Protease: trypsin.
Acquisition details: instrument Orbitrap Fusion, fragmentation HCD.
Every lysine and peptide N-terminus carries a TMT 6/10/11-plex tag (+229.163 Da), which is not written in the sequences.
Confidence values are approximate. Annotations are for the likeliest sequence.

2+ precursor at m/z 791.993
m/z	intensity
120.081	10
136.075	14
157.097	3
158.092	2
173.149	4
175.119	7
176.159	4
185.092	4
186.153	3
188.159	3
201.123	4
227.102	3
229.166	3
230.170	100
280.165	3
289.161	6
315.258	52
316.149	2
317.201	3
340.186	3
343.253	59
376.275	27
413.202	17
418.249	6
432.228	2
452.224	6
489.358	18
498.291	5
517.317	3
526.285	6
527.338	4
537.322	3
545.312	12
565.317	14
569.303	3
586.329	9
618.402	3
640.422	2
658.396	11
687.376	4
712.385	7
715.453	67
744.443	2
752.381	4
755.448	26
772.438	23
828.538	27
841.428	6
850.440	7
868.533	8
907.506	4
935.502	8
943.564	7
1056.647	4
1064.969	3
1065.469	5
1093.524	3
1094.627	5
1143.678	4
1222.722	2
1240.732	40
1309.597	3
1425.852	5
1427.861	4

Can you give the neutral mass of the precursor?
That works out to 1581.971 Da: (m/z − 1.00728) × 2.

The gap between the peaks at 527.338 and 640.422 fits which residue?
The gap is 113.084, which matches leucine or isoleucine (L/I), residue mass 113.084.

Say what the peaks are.
| m/z | ion |
|---|---|
| 230.170 | cleaved tag |
| 715.453 | y4 |
| 343.253 | b1 |
| 315.258 | a1 |
| 1240.732 | y9 |
| 376.275 | y1 |
| 828.538 | y5 |
| 755.448 | b5 |
| 489.358 | y2 |
| 413.202 | int. PSLD |
| 868.533 | b6 |
| 943.564 | y6 |
| 526.285 | int. PSLDL |
| 1094.627 | b8 |
| 185.092 | int. PS |
| 1143.678 | y8 |
| 201.123 | int. SL |
| 527.338 | b3 |
| 1056.647 | y7 |
| 227.102 | int. PE |
| 157.097 | int. PS-CO |
| 618.402 | y3 |
| 340.186 | int. LPE |
| 1222.722 | y9-H2O |
| 640.422 | b4 |
| 316.149 | int. SLD |

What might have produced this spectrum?
IPSLDLPEIK
Estimated confidence: 99%

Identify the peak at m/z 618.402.
m/z 618.402 is due to y3, that is, the last 3 residues (EIK), charge 1+.

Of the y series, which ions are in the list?
y1, y2, y3, y4, y5, y6, y7, y8 and y9.

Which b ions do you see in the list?
b1, b3, b4, b5, b6 and b8.

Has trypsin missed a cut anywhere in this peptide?
It has none.